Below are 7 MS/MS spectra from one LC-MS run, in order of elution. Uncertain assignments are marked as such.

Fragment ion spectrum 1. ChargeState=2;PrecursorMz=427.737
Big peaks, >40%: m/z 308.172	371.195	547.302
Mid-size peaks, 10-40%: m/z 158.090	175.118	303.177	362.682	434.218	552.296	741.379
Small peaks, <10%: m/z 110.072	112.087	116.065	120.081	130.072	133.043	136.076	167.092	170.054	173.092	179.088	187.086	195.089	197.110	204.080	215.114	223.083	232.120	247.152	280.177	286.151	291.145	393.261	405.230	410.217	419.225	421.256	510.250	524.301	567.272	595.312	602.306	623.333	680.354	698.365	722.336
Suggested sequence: LH(cam)IMAGR 90%
Bond coverage: 6 of 6
Ions assigned: Imm-H = 110.072, Imm-R-NH3 = 112.087, y1-NH3+ = 158.090, y1+ = 175.118, y2-NH3+ = 215.114, a2+ = 280.177, y3-NH3+ = 286.151, y3+ = 303.177, b2+ = 308.172, y6-NH3++ = 362.682, y6++ = 371.195, a3+ = 393.261, precursor-NH3++ = 419.225, b3+ = 421.256, y4+ = 434.218, internal-H(cam)IMA = 510.250, a4+ = 524.301, y5+ = 547.302, b4+ = 552.296, b5+ = 623.333, b6+ = 680.354, y6+ = 741.379

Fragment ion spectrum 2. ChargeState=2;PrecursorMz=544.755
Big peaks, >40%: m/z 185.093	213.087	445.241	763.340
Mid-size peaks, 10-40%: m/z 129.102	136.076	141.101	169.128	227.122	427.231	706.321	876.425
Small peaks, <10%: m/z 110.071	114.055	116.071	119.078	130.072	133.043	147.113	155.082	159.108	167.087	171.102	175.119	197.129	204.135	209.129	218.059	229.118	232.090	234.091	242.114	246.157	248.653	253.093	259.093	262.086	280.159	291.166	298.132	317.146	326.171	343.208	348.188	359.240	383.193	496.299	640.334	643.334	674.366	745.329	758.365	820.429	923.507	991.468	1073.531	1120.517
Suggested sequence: (+26)-ADIGC(cam)TPGSGK 85%
Bond coverage: 8 of 10; Source protein: Complement C3 (C3, P01024)
Ions assigned: y1-H2O+ = 129.102, Imm-C(cam) = 133.043, y1+ = 147.113, internal-PG = 155.082, a2+ = 185.093, y2+ = 204.135, b2+ = 213.087, internal-GC(cam) = 218.059, internal-DI = 229.118, internal-C(cam)T-CO = 234.091, internal-PGS = 242.114, internal-C(cam)T = 262.086, y3+ = 291.166, b3+ = 326.171, y4+ = 348.188, b4+ = 383.193, y5-H2O+ = 427.231, y5+ = 445.241, y7+ = 706.321, y8-H2O+ = 745.329, y8+ = 763.340, y9+ = 876.425

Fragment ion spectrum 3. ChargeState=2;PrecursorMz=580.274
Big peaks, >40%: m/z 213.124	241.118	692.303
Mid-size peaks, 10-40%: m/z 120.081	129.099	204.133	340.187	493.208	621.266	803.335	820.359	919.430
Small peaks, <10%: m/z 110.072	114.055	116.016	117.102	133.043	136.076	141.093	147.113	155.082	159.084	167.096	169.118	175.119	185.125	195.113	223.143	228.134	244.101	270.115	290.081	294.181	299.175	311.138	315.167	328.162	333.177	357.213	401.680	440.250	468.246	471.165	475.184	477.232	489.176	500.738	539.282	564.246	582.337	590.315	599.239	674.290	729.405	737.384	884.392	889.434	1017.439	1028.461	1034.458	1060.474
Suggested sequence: (+26)-VDVQAGAC(cam)EGK 85%
Bond coverage: 10 of 10
Ions assigned: Imm-C(cam) = 133.043, y1+ = 147.113, y2+ = 204.133, a2+ = 213.124, internal-VQ = 228.134, b2+ = 241.118, internal-C(cam)E = 290.081, y6++ = 311.138, y3-H2O+ = 315.167, internal-QAGA = 328.162, y3+ = 333.177, b3+ = 340.187, y8-H2O++ = 401.680, a4+ = 440.250, b4+ = 468.246, y4+ = 493.208, b5+ = 539.282, y5+ = 564.246, y6+ = 621.266, y7-H2O+ = 674.290, y7+ = 692.303, y8-NH3+ = 803.335, y8+ = 820.359, y9+ = 919.430, y10-NH3+ = 1017.439, y10+ = 1034.458

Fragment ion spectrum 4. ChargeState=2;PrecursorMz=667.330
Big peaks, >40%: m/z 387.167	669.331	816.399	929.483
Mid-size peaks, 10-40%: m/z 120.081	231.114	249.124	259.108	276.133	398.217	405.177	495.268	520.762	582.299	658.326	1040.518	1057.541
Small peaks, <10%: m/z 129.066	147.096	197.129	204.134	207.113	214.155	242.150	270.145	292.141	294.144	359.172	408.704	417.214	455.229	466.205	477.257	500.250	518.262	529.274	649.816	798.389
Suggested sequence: EFQLFSSPH(cam)GK 65%; EFQLFSSPHGK(cam) 5%
The doubt is over which residue is modified.
Ions assigned (top candidate): Imm-F = 120.081, y2+ = 204.134, internal-QL-CO = 214.155, internal-QL = 242.150, a2+ = 249.124, b2-H2O+ = 259.108, internal-FQ = 276.133, internal-PH(cam) = 292.141, b3-H2O+ = 387.167, y3+ = 398.217, b3+ = 405.177, y7++ = 408.704, internal-SSPH(cam) = 466.205, y4-H2O+ = 477.257, y4+ = 495.268, b4-H2O+ = 500.250, b4+ = 518.262, y9-NH3++ = 520.762, y9++ = 529.274, y5+ = 582.299, precursor-H2O++ = 658.326, y6+ = 669.331, y7-H2O+ = 798.389, y7+ = 816.399, y8+ = 929.483, y9-NH3+ = 1040.518, y9+ = 1057.541

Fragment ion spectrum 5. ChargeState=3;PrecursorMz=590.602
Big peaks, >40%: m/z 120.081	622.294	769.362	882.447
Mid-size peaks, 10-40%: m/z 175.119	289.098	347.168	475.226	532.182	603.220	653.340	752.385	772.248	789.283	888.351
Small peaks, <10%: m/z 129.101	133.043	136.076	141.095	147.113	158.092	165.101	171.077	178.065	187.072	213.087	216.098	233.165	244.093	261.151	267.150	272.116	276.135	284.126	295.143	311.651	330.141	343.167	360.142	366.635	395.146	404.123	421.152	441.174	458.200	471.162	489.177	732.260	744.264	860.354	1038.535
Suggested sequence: (cam)-GEC(cam)QAEGVLFFQGDR 70%
Ions assigned: Imm-F = 120.081, Imm-C(cam) = 133.043, y1-NH3+ = 158.092, y1+ = 175.119, internal-EG = 187.072, a2+ = 216.098, b2+ = 244.093, internal-FF-CO = 267.150, internal-FQ = 276.135, internal-C(cam)Q = 289.098, internal-FF = 295.143, y5++ = 311.651, y3-NH3+ = 330.141, y3+ = 347.168, b3+ = 404.123, y4-NH3+ = 458.200, y4+ = 475.226, internal-EC(cam)QA = 489.177, b4+ = 532.182, b5+ = 603.220, y5+ = 622.294, b6+ = 732.260, y6+ = 769.362, b7+ = 789.283, a8+ = 860.354, y7+ = 882.447, b8+ = 888.351, y9+ = 1038.535

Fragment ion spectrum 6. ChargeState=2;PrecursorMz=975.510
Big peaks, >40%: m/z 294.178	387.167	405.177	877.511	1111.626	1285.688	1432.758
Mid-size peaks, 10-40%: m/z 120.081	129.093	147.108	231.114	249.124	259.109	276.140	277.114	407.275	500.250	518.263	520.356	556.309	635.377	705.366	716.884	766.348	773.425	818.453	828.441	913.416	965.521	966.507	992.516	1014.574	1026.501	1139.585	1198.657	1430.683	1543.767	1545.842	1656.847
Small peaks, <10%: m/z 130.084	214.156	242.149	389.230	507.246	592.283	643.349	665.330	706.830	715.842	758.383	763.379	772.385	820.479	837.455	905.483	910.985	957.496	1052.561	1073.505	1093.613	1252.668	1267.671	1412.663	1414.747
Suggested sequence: EFQLFSSPHGK(cam)DLLFK 70%
Ions assigned: Imm-F = 120.081, y1-NH3+ = 130.084, internal-QL-CO = 214.156, internal-QL = 242.149, a2+ = 249.124, b2-H2O+ = 259.109, b2+ = 277.114, y2+ = 294.178, b3-H2O+ = 387.167, b3+ = 405.177, b4-H2O+ = 500.250, b4+ = 518.263, y4+ = 520.356, internal-PHGK(cam)D = 592.283, y5+ = 635.377, y11++ = 643.349, b5+ = 665.330, internal-PHGK(cam)DL = 705.366, b12-H2O++ = 706.830, b12++ = 715.842, y12++ = 716.884, b13-H2O++ = 763.379, b13++ = 772.385, y13++ = 773.425, y14-H2O++ = 828.441, y14++ = 837.455, y7+ = 877.511, y15++ = 910.985, precursor-H2O++ = 966.507, y8+ = 1014.574, b9+ = 1073.505, y9-H2O+ = 1093.613, y9+ = 1111.626, y10+ = 1198.657, y11-H2O+ = 1267.671, y11+ = 1285.688, b12-H2O+ = 1412.663, y12-H2O+ = 1414.747, b12+ = 1430.683, y12+ = 1432.758, b13+ = 1543.767, y13+ = 1545.842, b14+ = 1656.847

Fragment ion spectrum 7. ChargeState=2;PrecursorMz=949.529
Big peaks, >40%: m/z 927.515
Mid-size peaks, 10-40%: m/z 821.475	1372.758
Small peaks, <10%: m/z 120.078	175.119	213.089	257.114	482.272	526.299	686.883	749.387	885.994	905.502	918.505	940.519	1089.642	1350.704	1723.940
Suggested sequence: (+26)-TELRPGETLNVNFLLR 35%
Ions assigned: y1+ = 175.119, b2+ = 257.114, b4+ = 526.299, y12++ = 686.883, b13++ = 749.387, y14++ = 821.475, y15++ = 885.994, precursor-H2O++ = 940.519, y9+ = 1089.642, b12+ = 1350.704, y12+ = 1372.758, b15+ = 1723.940

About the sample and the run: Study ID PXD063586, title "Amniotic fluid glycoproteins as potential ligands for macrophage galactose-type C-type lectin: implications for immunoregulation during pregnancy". Sample from Homo sapiens. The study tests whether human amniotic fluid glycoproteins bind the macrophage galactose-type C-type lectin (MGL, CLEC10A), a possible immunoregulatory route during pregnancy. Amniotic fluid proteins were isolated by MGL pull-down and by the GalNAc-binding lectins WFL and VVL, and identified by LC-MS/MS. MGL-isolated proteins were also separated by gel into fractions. The sample: material: amniotic fluid. Protease used: trypsin. Data acquired on Orbitrap Exploris 480.